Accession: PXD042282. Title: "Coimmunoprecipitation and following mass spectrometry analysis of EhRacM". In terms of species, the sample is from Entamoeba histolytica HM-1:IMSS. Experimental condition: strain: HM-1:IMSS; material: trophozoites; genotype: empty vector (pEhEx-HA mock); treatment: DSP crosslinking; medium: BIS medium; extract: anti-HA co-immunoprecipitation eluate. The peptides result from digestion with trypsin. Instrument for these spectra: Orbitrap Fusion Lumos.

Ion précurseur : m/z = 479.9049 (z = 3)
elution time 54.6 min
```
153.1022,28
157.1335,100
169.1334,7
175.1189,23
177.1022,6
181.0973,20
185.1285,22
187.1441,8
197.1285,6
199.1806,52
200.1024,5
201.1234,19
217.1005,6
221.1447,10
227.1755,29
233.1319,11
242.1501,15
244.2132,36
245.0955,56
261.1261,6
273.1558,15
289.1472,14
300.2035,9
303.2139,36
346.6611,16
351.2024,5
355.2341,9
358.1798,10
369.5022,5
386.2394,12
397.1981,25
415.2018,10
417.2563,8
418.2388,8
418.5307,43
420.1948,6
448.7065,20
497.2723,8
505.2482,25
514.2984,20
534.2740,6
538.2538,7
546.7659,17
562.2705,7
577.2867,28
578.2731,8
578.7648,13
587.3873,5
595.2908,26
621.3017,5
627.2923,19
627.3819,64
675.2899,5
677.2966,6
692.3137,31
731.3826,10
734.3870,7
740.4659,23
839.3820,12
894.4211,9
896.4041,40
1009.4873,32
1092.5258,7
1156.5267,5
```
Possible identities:
- ALPM(ox)LGFN(deam)C(cam)NKR, probability 0.70
- ALPM(ox)LGFNC(cam)N(deam)KR, probability 0.30
Too few site-determining ions to place the modification firmly.
Measured neutral mass: 1436.693 Da
Assignments (top candidate): 175.1189 (y1), 303.2139 (y2), 417.2563 (y3), 577.2867 (y4), 289.1472 (y4^2), 692.3137 (y5), 346.6611 (y5^2), 839.3820 (y6), 420.1948 (y6^2), 896.4041 (y7), 448.7065 (y7^2), 1009.4873 (y8), 505.2482 (y8^2), 1156.5267 (y9), 578.7648 (y9^2), 627.2923 (y10^2), 418.5307 (y10^3), 185.1285 (b2), 675.2899 (y5-NH3), 1092.5258 (y9-CH4SO), 546.7659 (y9-CH4SO^2), 595.2908 (y10-CH4SO^2), 157.1335 (a2), 358.1798 (internal-LPM(ox)), 415.2018 (internal-PM(ox)LG), 562.2705 (internal-PM(ox)LGF), 677.2966 (internal-PM(ox)LGFN(deam))